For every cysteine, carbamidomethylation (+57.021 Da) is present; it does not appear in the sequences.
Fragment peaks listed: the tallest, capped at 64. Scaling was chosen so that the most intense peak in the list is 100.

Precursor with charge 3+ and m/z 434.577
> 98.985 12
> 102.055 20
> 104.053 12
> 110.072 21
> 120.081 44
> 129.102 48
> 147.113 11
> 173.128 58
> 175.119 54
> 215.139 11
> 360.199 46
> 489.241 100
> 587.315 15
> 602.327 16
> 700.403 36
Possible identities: {"GSNKVTLLEANR": "probable"}
Modifications: none; Theoretical neutral mass: 1300.7099 Da; Matched intensity: 59%; Taxon: Homo sapiens; Measured neutral mass: 1300.709 Da; Residues whose order the peaks leave open: G1-T6, A10-N11
Fragment assignments:
- y_4, 489.24
- y_1, 175.12
- y_3, 360.20
- b_7, 700.40
- immonium E, 102.06
- y_5, 602.33
- b_6, 587.32
- int TL, 215.14

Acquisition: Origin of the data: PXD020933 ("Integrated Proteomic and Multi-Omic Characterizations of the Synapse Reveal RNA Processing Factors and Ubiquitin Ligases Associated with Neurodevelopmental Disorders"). Species in the dataset: Homo sapiens and Mus musculus. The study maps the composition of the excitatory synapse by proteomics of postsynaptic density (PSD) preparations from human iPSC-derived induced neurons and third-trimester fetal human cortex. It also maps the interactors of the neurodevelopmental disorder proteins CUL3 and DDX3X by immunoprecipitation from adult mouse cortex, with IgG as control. Recorded for this sample: material: fetal cortex; time: third trimester; extract: postsynaptic density fraction. Enzymatic digestion was performed using trypsin. The measurements used Q Exactive as the mass spectrometer and HCD for fragmentation.